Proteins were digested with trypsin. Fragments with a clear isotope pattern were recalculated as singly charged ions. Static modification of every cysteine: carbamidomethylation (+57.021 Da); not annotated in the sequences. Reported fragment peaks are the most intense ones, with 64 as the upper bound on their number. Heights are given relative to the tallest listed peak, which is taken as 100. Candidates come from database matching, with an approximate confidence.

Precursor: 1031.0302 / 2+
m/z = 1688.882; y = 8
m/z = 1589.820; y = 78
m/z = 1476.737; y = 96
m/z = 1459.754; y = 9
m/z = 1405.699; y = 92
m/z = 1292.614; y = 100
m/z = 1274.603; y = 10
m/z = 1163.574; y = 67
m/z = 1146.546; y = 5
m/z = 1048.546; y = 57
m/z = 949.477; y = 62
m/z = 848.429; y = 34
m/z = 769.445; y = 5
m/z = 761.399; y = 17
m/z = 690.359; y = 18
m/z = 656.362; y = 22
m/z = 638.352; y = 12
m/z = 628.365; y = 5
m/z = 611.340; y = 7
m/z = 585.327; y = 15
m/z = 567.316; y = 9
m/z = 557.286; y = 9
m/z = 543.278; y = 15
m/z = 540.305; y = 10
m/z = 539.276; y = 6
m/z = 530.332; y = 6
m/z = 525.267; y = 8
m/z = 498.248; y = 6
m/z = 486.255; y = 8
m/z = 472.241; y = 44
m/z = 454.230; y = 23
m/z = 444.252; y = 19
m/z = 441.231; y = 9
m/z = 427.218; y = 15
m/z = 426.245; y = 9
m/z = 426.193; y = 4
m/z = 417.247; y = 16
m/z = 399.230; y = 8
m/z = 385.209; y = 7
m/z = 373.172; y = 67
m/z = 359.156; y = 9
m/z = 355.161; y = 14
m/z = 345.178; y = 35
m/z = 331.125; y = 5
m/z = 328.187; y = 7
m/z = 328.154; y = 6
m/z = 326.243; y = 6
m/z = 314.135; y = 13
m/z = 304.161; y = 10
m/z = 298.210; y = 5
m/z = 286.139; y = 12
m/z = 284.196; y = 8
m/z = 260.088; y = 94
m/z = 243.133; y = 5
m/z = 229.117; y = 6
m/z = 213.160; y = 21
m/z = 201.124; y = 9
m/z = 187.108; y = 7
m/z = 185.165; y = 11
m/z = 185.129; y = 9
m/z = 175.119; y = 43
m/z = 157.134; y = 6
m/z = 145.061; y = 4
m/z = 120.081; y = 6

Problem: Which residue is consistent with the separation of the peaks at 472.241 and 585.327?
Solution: The two peaks differ by 113.086; this matches leucine or isoleucine (L/I), residue mass 113.084.

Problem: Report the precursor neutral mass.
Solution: Evaluating 2 × (m/z − 1.00728) gives 2060.046 Da.

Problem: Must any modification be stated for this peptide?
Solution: No, there is none to report.

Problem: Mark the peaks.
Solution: {"b2": 145.06, "internal LA-CO": 157.13, "y1": 175.12, "internal LA": 185.13, "internal LV-CO": 185.17, "internal VT": 201.12, "internal LV": 213.16, "internal DL": 229.12, "internal LE": 243.13, "b3": 260.09, "internal VLA": 284.20, "internal GDL": 286.14, "internal LAL": 298.21, "y2": 304.16, "internal LVL": 326.24, "internal DLV": 328.19, "a4": 345.18, "b4-H2O": 355.16, "b4": 373.17, "internal GDLV": 385.21, "y3": 417.25, "b5-H2O": 454.23, "b5": 472.24, "y4": 530.33, "b6-H2O": 567.32, "b6": 585.33, "a7": 628.37, "b7-H2O": 638.35, "b7": 656.36, "y5": 690.36, "y6": 761.40, "b8": 769.45, "y7": 848.43, "y8": 949.48, "y9": 1048.55, "y10-NH3": 1146.55, "y10": 1163.57, "y11-H2O": 1274.60, "y11": 1292.61, "y12": 1405.70, "y13": 1476.74, "y14": 1589.82, "y15": 1688.88}

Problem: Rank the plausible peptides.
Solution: SGDLVLALEDVTSACILER (secure)

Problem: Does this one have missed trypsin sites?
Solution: Missed cleavages: none.